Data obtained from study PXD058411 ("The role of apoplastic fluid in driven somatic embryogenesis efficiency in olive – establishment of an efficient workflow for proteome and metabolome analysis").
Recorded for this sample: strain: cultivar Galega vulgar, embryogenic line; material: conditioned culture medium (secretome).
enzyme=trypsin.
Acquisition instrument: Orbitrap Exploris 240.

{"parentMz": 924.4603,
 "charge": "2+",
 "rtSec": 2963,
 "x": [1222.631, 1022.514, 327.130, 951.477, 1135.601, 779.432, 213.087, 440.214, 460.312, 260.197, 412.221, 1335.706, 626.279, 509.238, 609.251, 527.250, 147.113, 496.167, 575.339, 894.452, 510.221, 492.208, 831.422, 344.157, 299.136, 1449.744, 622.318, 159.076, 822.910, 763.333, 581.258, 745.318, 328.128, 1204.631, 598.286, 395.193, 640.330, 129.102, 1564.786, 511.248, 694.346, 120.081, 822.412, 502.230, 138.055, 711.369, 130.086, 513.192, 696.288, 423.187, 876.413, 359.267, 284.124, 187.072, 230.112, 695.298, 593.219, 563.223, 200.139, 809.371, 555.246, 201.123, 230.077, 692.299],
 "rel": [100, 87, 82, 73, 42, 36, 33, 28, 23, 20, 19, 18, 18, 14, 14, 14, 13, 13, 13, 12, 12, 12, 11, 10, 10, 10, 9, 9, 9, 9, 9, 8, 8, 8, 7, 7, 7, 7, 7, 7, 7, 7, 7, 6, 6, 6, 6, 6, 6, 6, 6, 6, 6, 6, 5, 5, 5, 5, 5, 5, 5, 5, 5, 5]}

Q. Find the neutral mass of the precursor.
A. 1846.906 Da, obtained as 2 × (m/z − 1.00728).

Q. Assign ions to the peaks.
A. 147.113 = y1, 260.197 = y2, 359.267 = y3, 460.312 = y4, 575.339 = y5, 779.432 = y7, 894.452 = y8, 951.477 = y9, 1022.514 = y10, 1135.601 = y11, 1222.631 = y12, 1335.706 = y13, 1449.744 = y14, 1564.786 = y15, 831.422 = y16^2, 187.072 = b2, 284.124 = b3, 513.192 = b5, 626.279 = b6, 129.102 = y1-H2O, 130.086 = y1-NH3, 1204.631 = y12-H2O, 822.412 = y16-H2O^2, 822.910 = y16-NH3^2, 496.167 = b5-NH3, 609.251 = b6-NH3, 695.298 = b7-H2O, 696.288 = b7-NH3, 809.371 = b8-NH3, 159.076 = a2, 598.286 = a6, 201.123 = int(LS), 213.087 = int(PD), 230.077 = int(DN), 327.130 = int(PDN), 440.214 = int(PDNL), 640.330 = int(PDNLSL), 120.081 = immonium F

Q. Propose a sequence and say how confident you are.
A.
* DAPDNLSLAGDGFDTVIK (99%)

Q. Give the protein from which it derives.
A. Peroxidase (OLEA9_A100188, A0A8S0RWK1), residues 130 to 147; it is shared, with other genes numbering 1.